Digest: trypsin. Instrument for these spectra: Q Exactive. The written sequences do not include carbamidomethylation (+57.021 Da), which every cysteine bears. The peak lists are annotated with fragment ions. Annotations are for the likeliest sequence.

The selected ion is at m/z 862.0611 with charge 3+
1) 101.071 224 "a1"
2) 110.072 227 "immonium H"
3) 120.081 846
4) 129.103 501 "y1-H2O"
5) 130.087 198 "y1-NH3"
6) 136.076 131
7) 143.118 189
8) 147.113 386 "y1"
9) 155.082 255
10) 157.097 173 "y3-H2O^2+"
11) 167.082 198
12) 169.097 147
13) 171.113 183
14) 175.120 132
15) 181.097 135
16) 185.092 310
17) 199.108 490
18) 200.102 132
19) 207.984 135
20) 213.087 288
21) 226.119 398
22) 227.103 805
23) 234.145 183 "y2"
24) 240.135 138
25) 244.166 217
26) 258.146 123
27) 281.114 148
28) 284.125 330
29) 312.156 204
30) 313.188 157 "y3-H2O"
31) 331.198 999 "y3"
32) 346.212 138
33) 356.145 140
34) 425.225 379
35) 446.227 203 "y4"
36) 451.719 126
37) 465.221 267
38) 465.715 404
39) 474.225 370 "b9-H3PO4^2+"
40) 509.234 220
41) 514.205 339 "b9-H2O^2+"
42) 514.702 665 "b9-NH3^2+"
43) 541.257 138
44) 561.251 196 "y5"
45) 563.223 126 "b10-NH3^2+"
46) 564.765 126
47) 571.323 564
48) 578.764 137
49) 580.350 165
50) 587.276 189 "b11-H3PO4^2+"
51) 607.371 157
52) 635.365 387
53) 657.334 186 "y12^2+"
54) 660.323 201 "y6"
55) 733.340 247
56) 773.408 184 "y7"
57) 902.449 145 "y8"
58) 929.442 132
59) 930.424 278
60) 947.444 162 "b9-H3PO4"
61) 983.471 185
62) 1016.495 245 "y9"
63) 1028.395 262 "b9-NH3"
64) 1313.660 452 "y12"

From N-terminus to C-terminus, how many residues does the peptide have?
Its length is 23 residues.

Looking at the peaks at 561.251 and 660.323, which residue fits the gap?
A gap of 99.072 fits valine (V), residue mass 99.068.

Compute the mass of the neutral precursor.
Computed: 2583.161 Da. Method: (m/z − 1.00728) × 3.

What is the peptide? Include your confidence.
1. QRS[Phospho]LHGDGNPEPSLNELVDDPSK | almost certain, 99%

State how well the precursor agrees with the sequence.
Calc. m/z 862.0607, error +0.5 ppm.

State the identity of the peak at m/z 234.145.
m/z 234.145 is assigned as y2, that is, the last 2 residues (SK), charge 1+.

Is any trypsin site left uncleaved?
1: after R2.